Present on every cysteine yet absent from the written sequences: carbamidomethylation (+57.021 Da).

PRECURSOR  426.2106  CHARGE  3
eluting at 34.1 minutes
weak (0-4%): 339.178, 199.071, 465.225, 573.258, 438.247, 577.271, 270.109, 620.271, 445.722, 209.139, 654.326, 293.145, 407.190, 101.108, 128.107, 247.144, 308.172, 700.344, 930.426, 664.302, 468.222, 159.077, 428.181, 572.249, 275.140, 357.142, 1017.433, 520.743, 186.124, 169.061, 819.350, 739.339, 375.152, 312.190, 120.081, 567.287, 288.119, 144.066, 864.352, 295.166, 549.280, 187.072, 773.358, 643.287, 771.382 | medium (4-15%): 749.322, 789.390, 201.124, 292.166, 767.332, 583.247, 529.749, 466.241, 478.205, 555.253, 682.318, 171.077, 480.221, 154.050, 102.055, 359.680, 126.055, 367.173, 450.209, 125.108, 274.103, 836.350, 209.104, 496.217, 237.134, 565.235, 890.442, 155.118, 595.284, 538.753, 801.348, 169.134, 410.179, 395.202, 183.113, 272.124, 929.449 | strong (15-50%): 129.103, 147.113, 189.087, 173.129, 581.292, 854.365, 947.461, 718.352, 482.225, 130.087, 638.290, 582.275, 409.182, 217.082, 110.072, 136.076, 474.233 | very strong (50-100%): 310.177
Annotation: 147.113 [y1], 310.177 [y2], 482.225 [y4], 581.292 [y5], 718.352 [y6], 359.680 [y6 2+], 789.390 [y7], 395.202 [y7 2+], 890.442 [y8], 445.722 [y8 2+], 947.461 [y9], 474.233 [y9 2+], 538.753 [y10 2+], 582.275 [y11 2+], 201.124 [b2], 129.103 [y1-H2O], 130.087 [y1-NH3], 292.166 [y2-H2O], 407.190 [y3-H2O], 700.344 [y6-H2O], 771.382 [y7-H2O], 929.449 [y9-H2O], 930.426 [y9-NH3], 465.225 [y9-H2O 2+], 529.749 [y10-H2O 2+], 183.113 [b2-H2O], 173.129 [a2], 159.077 [int(GT)], 169.061 [int(EG-H2O)], 187.072 [int(EG)], 189.087 [int(SE-CO)], 199.071 [int(SE-H2O)], 209.104 [int(AH)], 209.139 [int(HV-CO)], 217.082 [int(SE)], 237.134 [int(HV)], 270.109 [int(EGT-H2O)], 272.124 [int(VGD)], 274.103 [int(SEG)], 288.119 [int(EGT)], 308.172 [int(AHV)], 367.173 [int(GTAH)], 375.152 [int(SEGT)], 409.182 [int(HVGD)], 101.108 [imm K], 102.055 [imm E], 110.072 [imm H], 136.076 [imm Y]
Assignment: LSEGTAHVGDYK
Certainty: secure, 99%
Mods: none; Elemental formula: C55H85N15O20; Cleavages seen: 10 of 11; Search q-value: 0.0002; Species: Segatella baroniae; Order not fixed by the main ion series: G9-D10

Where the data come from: The sample comes from Segatella baroniae B14. Recorded for this sample: strain: B14; material: cells; medium: M2-B. The protease used was trypsin. Spectra from Q Exactive HF, fragmentation method HCD.